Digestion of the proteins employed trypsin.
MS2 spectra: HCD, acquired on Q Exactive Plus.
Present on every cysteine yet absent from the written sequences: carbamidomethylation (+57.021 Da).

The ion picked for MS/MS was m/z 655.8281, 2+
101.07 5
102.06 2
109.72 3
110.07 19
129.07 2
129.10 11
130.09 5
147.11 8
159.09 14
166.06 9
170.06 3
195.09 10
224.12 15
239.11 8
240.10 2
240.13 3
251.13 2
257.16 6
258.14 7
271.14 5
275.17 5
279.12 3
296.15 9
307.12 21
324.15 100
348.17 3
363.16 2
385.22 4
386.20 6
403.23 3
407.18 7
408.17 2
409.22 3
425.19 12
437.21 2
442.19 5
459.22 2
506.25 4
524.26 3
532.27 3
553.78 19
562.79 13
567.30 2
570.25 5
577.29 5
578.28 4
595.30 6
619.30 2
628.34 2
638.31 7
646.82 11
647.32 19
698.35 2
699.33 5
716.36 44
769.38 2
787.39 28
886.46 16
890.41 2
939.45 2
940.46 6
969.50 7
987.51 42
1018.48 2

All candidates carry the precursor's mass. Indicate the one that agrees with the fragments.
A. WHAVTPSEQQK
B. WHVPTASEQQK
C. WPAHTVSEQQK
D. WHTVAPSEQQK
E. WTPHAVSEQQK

Choice D, WHTVAPSEQQK. Matched b and y ions per candidate: 10 for A, 8 for B, 6 for C, 14 for D and 6 for E.

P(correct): 99%
Interpreted peaks: immonium Q (101.07), immonium E (102.06), immonium H (110.07), y1-18 (129.10), y1-17 (130.09), y1 (147.11), immonium W (159.09), internal-HT (239.11), y2-18 (257.16), y2-17 (258.14), y2 (275.17), a2 (296.15), b2 (324.15), y3-18 (385.22), y3-17 (386.20), y3 (403.23), b3-18 (407.18), internal-HTVA (409.22), b3 (425.19), internal-PSEQ (442.19), b4-18 (506.25), b4 (524.26), y4 (532.27), y10-18(2+) (553.78), y10(2+) (562.79), a5 (567.30), internal-PSEQQ (570.25), b5-18 (577.29), b5 (595.30), y5 (619.30), precursor-18(2+) (646.82), precursor-17(2+) (647.32), y6-18 (698.35), y6-17 (699.33), y6 (716.36), y7-18 (769.38), y7 (787.39), y8 (886.46), b8-18 (890.41), y9-18 (969.50), y9 (987.51), b9-18 (1018.48)